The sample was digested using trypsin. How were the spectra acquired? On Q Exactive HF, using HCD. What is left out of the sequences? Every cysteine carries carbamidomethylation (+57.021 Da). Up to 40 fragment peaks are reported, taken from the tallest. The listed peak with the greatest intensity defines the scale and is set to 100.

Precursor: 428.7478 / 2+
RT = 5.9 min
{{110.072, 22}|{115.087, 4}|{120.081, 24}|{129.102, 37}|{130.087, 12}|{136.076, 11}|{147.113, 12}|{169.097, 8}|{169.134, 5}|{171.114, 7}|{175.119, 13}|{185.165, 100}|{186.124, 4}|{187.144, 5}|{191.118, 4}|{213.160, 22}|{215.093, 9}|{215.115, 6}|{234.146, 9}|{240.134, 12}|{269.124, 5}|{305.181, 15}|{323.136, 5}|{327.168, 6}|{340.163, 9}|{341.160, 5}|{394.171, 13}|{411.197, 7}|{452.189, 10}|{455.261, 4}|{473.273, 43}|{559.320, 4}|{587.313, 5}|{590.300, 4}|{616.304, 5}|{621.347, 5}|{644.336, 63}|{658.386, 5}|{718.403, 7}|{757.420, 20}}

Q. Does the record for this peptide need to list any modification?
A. None to report.

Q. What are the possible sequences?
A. VLGNPAASK
Estimated probability: 0.99

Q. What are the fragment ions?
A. 147.113 y1 +K; 234.146 y2 +S; 305.181 y3 +A; 473.273 y5 +PA; 587.313 y6 +N; 644.336 y7 +G; 757.420 y8 +L; 213.160 b2 +VL; 129.102 y1-H2O; 130.087 y1-NH3; 455.261 y5-H2O; 185.165 a2; 169.097 PA internal; 171.114 LG internal; 240.134 PAA internal; 269.124 GNP internal; 327.168 PAAS internal; 340.163 GNPA internal

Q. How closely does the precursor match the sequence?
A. Error in ppm: -0.4 (calculated m/z 428.7480).

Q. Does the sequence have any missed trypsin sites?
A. None present.

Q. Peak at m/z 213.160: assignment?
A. The signal at m/z 213.160 corresponds to b2, namely the first 2 residues (VL), charge 1+.

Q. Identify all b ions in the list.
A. b2.